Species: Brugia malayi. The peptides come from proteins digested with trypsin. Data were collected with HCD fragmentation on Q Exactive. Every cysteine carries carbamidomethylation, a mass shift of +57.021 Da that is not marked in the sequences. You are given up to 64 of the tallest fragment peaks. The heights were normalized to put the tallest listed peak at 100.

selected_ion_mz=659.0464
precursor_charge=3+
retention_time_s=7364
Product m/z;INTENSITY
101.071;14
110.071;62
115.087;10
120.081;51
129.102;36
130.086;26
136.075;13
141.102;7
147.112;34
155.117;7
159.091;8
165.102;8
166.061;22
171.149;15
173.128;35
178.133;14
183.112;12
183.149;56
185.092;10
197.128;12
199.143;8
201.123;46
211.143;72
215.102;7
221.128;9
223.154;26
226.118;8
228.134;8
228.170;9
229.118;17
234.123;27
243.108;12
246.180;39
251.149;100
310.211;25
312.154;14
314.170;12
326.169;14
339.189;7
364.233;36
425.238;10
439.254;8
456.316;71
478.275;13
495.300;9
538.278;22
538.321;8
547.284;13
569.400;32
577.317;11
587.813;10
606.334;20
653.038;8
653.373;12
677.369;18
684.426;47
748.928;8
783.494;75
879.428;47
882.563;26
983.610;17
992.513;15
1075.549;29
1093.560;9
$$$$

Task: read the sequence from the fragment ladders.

The precursor ion (m/z 659.0464, charge 3+) has a neutral mass of 1974.117 Da.

y ladder, read from the C-terminal end, beginning with water plus a proton (19.018):
y1 147.112: +128.094 = K
y2 246.180: +99.068 = V
y4 456.316: +210.136 = a gap, perhaps L/I + P
y5 569.400: +113.084 = L/I
y6 684.426: +115.026 = D
y7 783.494: +99.068 = V
y8 882.563: +99.069 = V
y9 983.610: +101.047 = T
Taking the last y ion from MH+ leaves 991.51 = residues left unassigned

b series read N-terminus first; origin at a proton (1.007):
b2 251.149: +250.142 = a gap, perhaps H + L/I
b3 364.233: +113.084 = L/I
b4 478.275: +114.042 = N
b5 606.334: +128.059 = Q
b6 677.369: +71.035 = A
b8 879.428: +202.059 = a gap, perhaps A + M, or D + S
b9 992.513: +113.085 = L/I
b10 1093.560: +101.047 = T

These steps get as far as (250.142 Da)LNQA(202.059 Da)LTVVDL(210.136 Da)VK, leaving the gaps open. I and L are not distinguished.

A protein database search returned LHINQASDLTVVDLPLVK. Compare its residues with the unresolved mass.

- LH: calculated 250.143, observed 250.142
- SD: calculated 202.059, observed 202.059
- PL: calculated 210.137, observed 210.136
Calculated mass 1974.115 Da; observed 1974.117 Da.

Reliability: secure
Interpreted peaks:
- 101.071: Q immonium
- 110.071: H immonium
- 129.102: y1-H2O
- 130.086: y1-NH3
- 147.112: y1
- 171.149: internal VV-CO
- 173.128: internal TV-CO
- 183.112: internal TV-H2O
- 183.149: internal LP-CO
- 199.143: internal VV
- 201.123: internal TV
- 211.143: internal LP
- 215.102: internal VD
- 223.154: a2
- 228.134: internal IN
- 228.170: y2-H2O
- 229.118: internal DL
- 243.108: internal NQ
- 246.180: y2
- 251.149: b2
- 310.211: internal PLV
- 314.170: internal VVD
- 326.169: internal DLP
- 339.189: b6++
- 364.233: b3
- 425.238: internal VDLP
- 439.254: internal DLPL
- 456.316: y4
- 478.275: b4
- 538.278: b10-H2O++
- 547.284: b10++
- 569.400: y5
- 587.813: b11-H2O++
- 606.334: b5
- 653.038: p-H2O+++
- 653.373: p-NH3+++
- 677.369: b6
- 684.426: y6
- 783.494: y7
- 879.428: b8
- 882.563: y8
- 983.610: y9
- 992.513: b9
- 1075.549: b10-H2O
- 1093.560: b10